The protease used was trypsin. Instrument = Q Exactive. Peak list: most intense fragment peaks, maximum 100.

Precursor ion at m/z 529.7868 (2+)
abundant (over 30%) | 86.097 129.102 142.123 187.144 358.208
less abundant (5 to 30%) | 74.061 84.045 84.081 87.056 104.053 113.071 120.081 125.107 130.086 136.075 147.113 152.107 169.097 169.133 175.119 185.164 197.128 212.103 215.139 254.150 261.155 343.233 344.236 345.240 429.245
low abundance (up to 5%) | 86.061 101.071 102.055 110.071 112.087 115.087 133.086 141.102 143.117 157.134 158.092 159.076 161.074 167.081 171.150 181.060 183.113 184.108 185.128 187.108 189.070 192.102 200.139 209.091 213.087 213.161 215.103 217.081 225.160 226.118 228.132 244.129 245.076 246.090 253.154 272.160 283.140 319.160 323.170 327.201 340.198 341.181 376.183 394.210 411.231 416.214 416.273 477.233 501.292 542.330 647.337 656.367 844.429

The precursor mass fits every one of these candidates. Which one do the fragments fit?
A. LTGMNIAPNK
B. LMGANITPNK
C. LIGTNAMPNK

A fits best.

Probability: 99%
Peak assignments: 74.06 is imm T, 84.08 is imm K-NH3, 86.10 is imm L/I, 87.06 is imm N, 104.05 is imm M, 129.10 is y1-H2O, 130.09 is y1-NH3, 141.10 is int. AP-CO, 147.11 is y1, 157.13 is int. IA-CO, 159.08 is int. TG, 161.07 is int. GM-CO, 169.10 is int. AP, 184.11 is int. PN-CO, 185.13 is int. IA, 187.14 is a2, 189.07 is int. GM, 197.13 is b2-H2O, 200.14 is int. NI-CO, 212.10 is int. PN, 215.14 is b2, 228.13 is int. NI, 244.13 is y2-NH3, 246.09 is int. MN, 254.15 is b3-H2O, 261.16 is y2, 272.16 is b3, 283.14 is int. APN, 340.20 is y3-H2O, 341.18 is y3-NH3, 358.21 is y3, 394.21 is y7(2+), 429.25 is y4, 542.33 is y5, 656.37 is y6, 844.43 is y8